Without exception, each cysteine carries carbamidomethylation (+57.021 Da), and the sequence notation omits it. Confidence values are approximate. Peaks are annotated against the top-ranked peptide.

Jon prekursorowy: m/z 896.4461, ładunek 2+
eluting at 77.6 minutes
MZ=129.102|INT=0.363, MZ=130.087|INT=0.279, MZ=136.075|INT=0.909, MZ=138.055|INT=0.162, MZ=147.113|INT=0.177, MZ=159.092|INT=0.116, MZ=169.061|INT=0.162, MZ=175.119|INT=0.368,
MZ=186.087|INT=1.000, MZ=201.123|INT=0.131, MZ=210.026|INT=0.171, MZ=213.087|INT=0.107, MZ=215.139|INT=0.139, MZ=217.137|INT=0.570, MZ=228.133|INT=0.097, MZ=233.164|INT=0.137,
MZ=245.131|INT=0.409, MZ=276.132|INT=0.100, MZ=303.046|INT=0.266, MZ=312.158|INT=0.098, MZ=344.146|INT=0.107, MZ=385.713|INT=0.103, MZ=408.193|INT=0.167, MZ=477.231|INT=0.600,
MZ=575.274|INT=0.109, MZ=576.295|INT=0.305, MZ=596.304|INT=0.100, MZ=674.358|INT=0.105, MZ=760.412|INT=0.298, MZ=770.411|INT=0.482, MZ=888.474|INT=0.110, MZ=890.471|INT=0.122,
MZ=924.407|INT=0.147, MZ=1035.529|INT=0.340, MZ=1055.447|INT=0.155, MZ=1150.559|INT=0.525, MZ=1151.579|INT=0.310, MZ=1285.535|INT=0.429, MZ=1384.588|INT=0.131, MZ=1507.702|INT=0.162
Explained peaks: y1-H2O at 129.102 | y1-NH3 at 130.087 | y1 at 147.113 | b2-NH3 at 169.061 | b2 at 186.087 | y4 at 477.231 | y5 at 576.295 | y7 at 760.412 | y8 at 888.474 | y9 at 1035.529 | y10 at 1150.559 | y13 at 1507.702
Potential peptides:
- GQVDEIDFQALVSNEK - very high
Mods: none
Elemental formula: C77H122N20O29
Mass error: +5.0 ppm
Intensity explained: 41%
Stretches of unproven order: G1-Q2, D4-I6, A10-L11, S13-E15

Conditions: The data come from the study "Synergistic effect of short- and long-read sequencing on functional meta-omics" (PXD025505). The study compares short-read, long-read and hybrid metagenomic assemblies for gene and protein prediction. For one human fecal sample from a healthy volunteer, metatranscriptomic and metaproteomic data were used to check the metagenome-based protein predictions. The single metaproteomic run is searched against the predicted protein databases. Recorded for this sample: organism: human gut metagenome; material: feces; clinical group: healthy; extract: protein fraction from sequential DNA/RNA/protein extraction, in-gel tryptic digest. Enzyme used for proteolysis: trypsin. Acquired on Q Exactive HF.